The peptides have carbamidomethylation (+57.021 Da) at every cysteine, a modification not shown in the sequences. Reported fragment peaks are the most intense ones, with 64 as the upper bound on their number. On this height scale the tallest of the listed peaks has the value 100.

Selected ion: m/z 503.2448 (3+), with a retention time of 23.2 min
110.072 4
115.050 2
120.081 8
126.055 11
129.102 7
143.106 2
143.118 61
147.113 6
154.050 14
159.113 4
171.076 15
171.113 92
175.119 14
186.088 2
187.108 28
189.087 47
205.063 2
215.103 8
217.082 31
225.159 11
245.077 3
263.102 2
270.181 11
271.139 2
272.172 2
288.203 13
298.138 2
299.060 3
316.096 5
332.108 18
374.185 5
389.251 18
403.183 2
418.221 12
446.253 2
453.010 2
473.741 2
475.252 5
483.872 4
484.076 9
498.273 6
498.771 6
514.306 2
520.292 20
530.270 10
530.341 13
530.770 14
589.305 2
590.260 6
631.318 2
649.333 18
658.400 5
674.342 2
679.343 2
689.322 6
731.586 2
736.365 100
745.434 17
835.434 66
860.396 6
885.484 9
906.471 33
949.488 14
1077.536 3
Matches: {"SEDVQGM(+15.99)SQK(+114.04)IR": "99%"}
Elemental formula: C59H102N20O24S | Theoretical neutral mass: 1506.7097 Da | Precursor error: +1.9 ppm | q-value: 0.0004 | Species: Mus musculus | Neutral mass: 1506.713 Da | Residues the ladder does not order: S1-E2, G6-M7
Peaks accounted for: 175.12 y1, 189.09 a2, 217.08 b2, 288.20 y2, 332.11 b3, 475.25 y7^2, 530.27 y8-H2O^2, 530.34 y3, 658.40 y4, 745.43 y5, 885.48 y7-CH4SO, 949.49 y7, 1077.54 y8

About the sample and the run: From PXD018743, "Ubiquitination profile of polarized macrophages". Species: Mus musculus. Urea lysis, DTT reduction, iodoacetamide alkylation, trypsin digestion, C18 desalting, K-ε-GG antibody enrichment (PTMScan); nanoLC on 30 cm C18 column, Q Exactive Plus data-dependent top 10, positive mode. Proteins were proteolysed with trypsin. Method used for fragmentation: HCD.